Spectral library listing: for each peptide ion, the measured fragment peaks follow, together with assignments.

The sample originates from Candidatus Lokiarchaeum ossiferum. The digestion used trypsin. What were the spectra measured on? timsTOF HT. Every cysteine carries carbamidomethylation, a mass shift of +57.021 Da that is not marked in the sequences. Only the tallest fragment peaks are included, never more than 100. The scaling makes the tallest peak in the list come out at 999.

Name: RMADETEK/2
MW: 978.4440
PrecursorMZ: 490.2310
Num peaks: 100
227.102 87
240.927 46
252.132 48
274.085 133
276.156 73 y2
282.119 95
300.139 165
328.121 115
342.165 171
347.163 187
359.191 116 b3
373.157 147
376.213 59
377.202 140 y3
417.177 39 b7 2+
417.191 200
426.976 56
457.189 196 b4-NH3
458.186 57
459.223 111
461.208 136
469.679 139
473.222 95
474.205 77
474.214 187 b4
475.207 77
475.224 86
481.227 262 p-H2O 2+
481.240 120
481.722 999 p-NH3 2+
492.016 49
498.244 49
506.247 61 y4
506.253 135
548.209 69
554.264 247
555.294 149
559.269 84
575.269 50
582.254 79
586.238 64
592.164 68
603.255 445 b5
603.264 61 y5-H2O
604.251 153 y5-NH3
604.275 64
605.267 149
628.254 117
645.252 71
650.266 53
659.255 84
660.283 205
660.292 73
660.313 58
662.475 39
667.274 72
671.284 102
675.814 38
676.304 147
676.324 91
686.182 51
686.287 250
687.073 45
691.320 47
691.330 43
692.315 57 y6
693.298 84
700.386 49
702.634 48
704.305 425 b6
704.318 44
706.294 77
706.320 81
719.311 448
720.324 531
723.176 49
747.373 51
749.384 72
764.339 137
788.320 100
789.335 86
790.308 69
790.316 82
804.723 51
805.355 363 a7
805.382 55
816.324 68 b7-NH3
833.334 364
833.348 489 b7
833.363 174
833.417 74
834.034 38
834.379 134
842.381 48
851.359 173
851.373 43
851.383 248
852.918 45
920.411 77
920.425 59
Conf.: very high

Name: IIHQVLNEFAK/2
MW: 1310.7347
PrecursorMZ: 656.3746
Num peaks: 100
219.151 51
220.114 50
229.139 59
249.096 64
254.146 149
254.152 48
266.115 41
266.122 98
268.200 59
272.159 84
314.200 48
340.163 62
357.167 58
364.225 53
364.236 239 b3
365.215 98 y3
368.236 50
391.228 50
443.168 41
446.218 44
460.274 60
460.757 64
460.776 60
464.240 68
474.272 65 b8 2+
481.240 44
492.294 89 b4
494.260 48 y4
501.730 43
504.260 44
512.258 46
521.259 71
521.268 48
522.273 50
526.281 70
530.282 58
532.238 45
534.775 47 y9-NH3 2+
543.275 63
543.291 999 y9 2+
543.307 54
548.367 46
564.288 43
591.325 46 y10-NH3 2+
591.362 133 b5
599.831 216 y10 2+
600.348 52
608.299 216 y5
618.343 45
621.314 57
625.807 44
626.793 45
640.355 41
647.270 43
647.323 64
647.863 76 p-NH3 2+
648.083 47
649.351 46
652.311 78
704.443 41 b6
704.456 75
705.312 43
705.451 100
714.351 54
721.366 81
722.357 50
722.388 41
731.544 44
753.358 92
805.366 46
812.384 47
814.388 44
820.464 246 y7
821.455 79
840.392 377
840.439 45
841.406 47
842.373 45
860.441 54
860.455 85
870.439 46
891.398 43
910.404 58
927.405 88
927.428 662
928.413 107
931.495 118 y8-NH3
948.518 426 y8
959.520 81
1009.536 56
1040.482 52
1040.507 65
1041.511 115
1086.570 64
1086.583 63
1094.595 55 b9
1111.530 43
1127.510 75
1127.539 316
1127.563 60
Conf.: very high

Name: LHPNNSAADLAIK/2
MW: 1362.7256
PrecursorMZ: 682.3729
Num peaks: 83
190.128 11
223.155 76 a2
224.147 17
224.153 14
234.120 82
251.145 432
251.158 14
252.153 26
260.194 12 y2
331.230 21 y3
348.204 16 b3
413.177 15 int PNNS
427.701 11
444.225 11
444.316 78 y4
461.696 13
466.193 13
503.760 10
508.775 11 y10 2+
517.245 12
517.755 43
538.229 15
538.776 11
548.788 39 y11-NH3 2+
549.281 31
552.780 12 b11 2+
555.254 14 int PNNSAA
557.299 345 y11 2+
557.787 20
559.352 12 y5
573.216 11
616.852 10
617.322 86 y12-NH3 2+
617.335 14
619.774 13
625.830 175 y12 2+
626.818 14
630.383 14 y6
630.823 11
639.820 10
666.029 11
672.292 16
673.348 14
673.355 11
673.365 28 p-H2O 2+
673.589 10
673.860 53 p-NH3 2+
673.884 13
677.292 12
701.420 36 y7
716.369 13
734.366 14 b7
756.386 11
767.339 18
788.451 55 y8
790.407 11
837.386 11
838.370 10
838.380 16
845.282 11
854.362 11
854.401 49
903.494 18
920.425 48 b9
921.425 62
951.465 10
967.487 41
969.494 22
985.483 12
991.456 10
999.502 12 y10-NH3
1016.542 42 y10
1018.555 15
1033.508 30 b10
1095.578 12 y11-H2O
1096.547 15
1096.575 18 y11-NH3
1097.564 13
1104.545 63 b11
1105.526 13
1113.588 999 y11
1217.637 17 b12
1218.628 22
Conf.: very high

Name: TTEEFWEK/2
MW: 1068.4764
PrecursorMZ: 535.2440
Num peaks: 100
203.103 123 b2
234.146 60
258.100 85
286.162 62
314.125 88
342.174 85
401.712 84
406.162 45 int EEF
410.141 57
417.157 70
417.175 86
424.900 40
439.269 44
450.183 127
462.218 117
462.229 148
462.236 137 y3
462.244 170
463.692 96
464.207 88
473.190 75
475.299 75
504.220 139
504.229 173
504.711 104
517.297 155
518.790 128
526.237 101 p-H2O 2+
527.246 99
528.277 49
546.214 142
546.290 54
549.283 56
550.274 55
563.292 87
569.258 95
569.948 127
593.254 41
594.300 154
596.328 68
609.304 301 y4
610.247 50
657.269 112
658.848 137
658.858 83
663.323 54
667.347 58
670.315 105
673.378 91
676.278 75
688.322 43
696.263 52
696.390 102
704.365 61
711.860 68
715.402 74
720.320 81
720.335 136 y5-H2O
721.262 44
721.291 59
722.283 60
725.344 86
725.357 78
731.385 44
736.392 43
738.330 73
738.343 589 y5
738.390 74
740.357 159
744.410 131
763.388 118
782.341 40
785.417 79
788.325 71
790.390 103
799.467 82
800.409 74
822.313 127
822.338 70
831.359 54
844.328 74
844.439 60
849.367 68
849.385 119 y6-H2O
867.348 62
867.396 999 y6
868.362 97
868.386 519
869.407 46
883.394 89
883.435 50
883.446 48
884.521 48
924.341 75
968.436 650 y7
969.453 115
996.535 44
1049.557 64
1347.651 85
1408.768 47
Conf.: very high

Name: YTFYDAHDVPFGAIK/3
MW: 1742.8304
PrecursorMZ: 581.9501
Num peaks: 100
237.119 87
241.163 94
265.107 135
313.146 116
315.170 71
351.703 72
388.253 81 y4
388.258 85
398.155 72
408.565 154
426.161 199
467.232 94
470.215 113
476.226 105
492.268 92 y9 2+
510.263 74
513.267 82
520.620 133
542.326 113
543.207 88
548.230 74
553.308 109
556.279 71
560.741 101
568.232 108
576.280 134 p-NH3 3+
585.265 188
585.294 91
585.304 108 y11 2+
585.798 153
586.257 85
595.789 92
603.810 95
604.285 108
609.945 108
613.352 187
627.350 76
631.355 72
631.364 300
631.382 74
632.377 241 y6
633.374 251
633.391 72
634.252 72
638.271 81
654.318 135
660.867 129
660.882 81
661.252 110
666.834 369 y12 2+
682.327 123
684.399 74
687.823 137
700.371 111
701.280 112
702.385 185
702.403 697
704.422 91
711.896 103
717.870 92
720.854 134
725.337 105
731.435 74
731.450 95 y7
732.864 106
738.369 94
740.363 999 y13 2+
740.880 121
740.888 100
741.346 77
741.375 540
749.296 92
759.927 721
769.378 83
781.875 125
781.886 97 y14-H2O 2+
782.391 117 y14-NH3 2+
790.890 779 y14 2+
792.403 80
794.404 88
795.891 80
797.479 85
815.484 240
816.313 86
817.848 110
824.363 73
825.418 78
846.396 89
846.475 140 y8
847.470 171
850.901 102
855.384 112
857.311 100
868.867 76
910.373 93
910.394 151
911.367 141
928.399 144
1024.453 85
1043.495 78
Conf.: very high